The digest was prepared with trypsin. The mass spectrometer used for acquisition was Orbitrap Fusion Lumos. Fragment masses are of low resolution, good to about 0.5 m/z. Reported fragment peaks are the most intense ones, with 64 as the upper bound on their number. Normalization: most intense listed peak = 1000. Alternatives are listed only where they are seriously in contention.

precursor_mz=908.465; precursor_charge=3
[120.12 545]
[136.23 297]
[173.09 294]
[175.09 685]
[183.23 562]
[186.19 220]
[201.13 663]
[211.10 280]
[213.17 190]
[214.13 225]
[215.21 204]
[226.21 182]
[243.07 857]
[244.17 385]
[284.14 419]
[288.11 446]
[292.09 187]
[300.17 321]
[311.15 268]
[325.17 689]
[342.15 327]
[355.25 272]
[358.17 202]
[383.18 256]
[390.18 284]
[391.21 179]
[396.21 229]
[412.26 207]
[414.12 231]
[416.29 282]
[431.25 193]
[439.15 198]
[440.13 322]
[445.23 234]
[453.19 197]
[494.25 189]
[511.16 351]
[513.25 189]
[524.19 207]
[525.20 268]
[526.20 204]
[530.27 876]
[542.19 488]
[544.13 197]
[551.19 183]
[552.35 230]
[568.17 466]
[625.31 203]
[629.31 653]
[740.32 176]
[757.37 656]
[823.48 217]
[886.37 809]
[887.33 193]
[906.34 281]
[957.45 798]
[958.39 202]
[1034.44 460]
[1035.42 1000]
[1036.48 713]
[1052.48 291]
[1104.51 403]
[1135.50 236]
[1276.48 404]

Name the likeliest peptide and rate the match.
SLVNQPDAVGAPINAGDFAEQVNQIR
Match probability: 0.99

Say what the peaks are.
120.12: F immonium; 173.09: a2; 175.09: y1; 201.13: b2; 288.11: y2; 300.17: b3; 396.21: b4-H2O; 414.12: b4; 416.29: y3; 513.25: y4-NH3; 524.19: b5-H2O; 525.20: b5-NH3; 530.27: y4; 542.19: b5; 629.31: y5; 740.32: y6-NH3; 757.37: y6; 886.37: y7; 887.33: y7 iso1; 906.34: b9-H2O; 957.45: y8; 958.39: y8 iso1; 1035.42: b11-NH3; 1036.48: b11-NH3 iso1; 1052.48: b11; 1104.51: y9; 1276.48: y11

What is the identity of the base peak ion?
m/z 1035.42 is b11-NH3: the first 11 residues (SLVNQPDAVGA), charge 1+ after loss of ammonia.

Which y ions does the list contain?
y1, y2, y3, y4, y5, y6, y7, y8, y9 and y11.